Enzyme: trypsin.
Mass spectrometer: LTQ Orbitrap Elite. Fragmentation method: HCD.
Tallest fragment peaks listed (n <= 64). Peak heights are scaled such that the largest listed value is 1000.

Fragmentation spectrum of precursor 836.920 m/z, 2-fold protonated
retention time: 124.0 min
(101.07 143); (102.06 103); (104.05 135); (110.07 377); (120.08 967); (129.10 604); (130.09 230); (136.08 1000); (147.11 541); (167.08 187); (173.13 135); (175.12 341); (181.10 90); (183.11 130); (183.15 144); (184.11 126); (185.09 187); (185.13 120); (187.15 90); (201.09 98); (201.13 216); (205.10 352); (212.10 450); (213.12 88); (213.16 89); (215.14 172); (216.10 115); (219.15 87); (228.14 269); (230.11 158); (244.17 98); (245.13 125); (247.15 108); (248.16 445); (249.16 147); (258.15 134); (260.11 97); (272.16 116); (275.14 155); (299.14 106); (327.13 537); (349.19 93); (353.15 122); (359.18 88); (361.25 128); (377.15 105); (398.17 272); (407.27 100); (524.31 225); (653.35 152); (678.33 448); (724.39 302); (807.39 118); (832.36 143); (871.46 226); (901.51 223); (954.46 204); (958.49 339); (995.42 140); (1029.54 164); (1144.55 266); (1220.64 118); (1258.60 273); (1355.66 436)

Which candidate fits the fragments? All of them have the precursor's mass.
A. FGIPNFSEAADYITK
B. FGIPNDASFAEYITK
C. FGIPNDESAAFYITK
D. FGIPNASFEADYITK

Selected: B, FGIPNDASFAEYITK.

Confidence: 99%
Assignments: 102.06 imm. E; 120.08 imm. F; 129.10 y1-H2O; 130.09 y1-NH3; 136.08 imm. Y; 147.11 y1; 184.11 int. PN-CO; 187.15 int. IT-CO; 201.09 int. AE; 205.10 b2; 212.10 int. PN; 215.14 int. IT; 248.16 y2; 327.13 int. PND; 361.25 y3; 398.17 int. PNDA; 524.31 y4; 653.35 y5; 678.33 y12 2+; 724.39 y6; 871.46 y7; 958.49 y8; 1029.54 y9; 1144.55 y10; 1258.60 y11; 1355.66 y12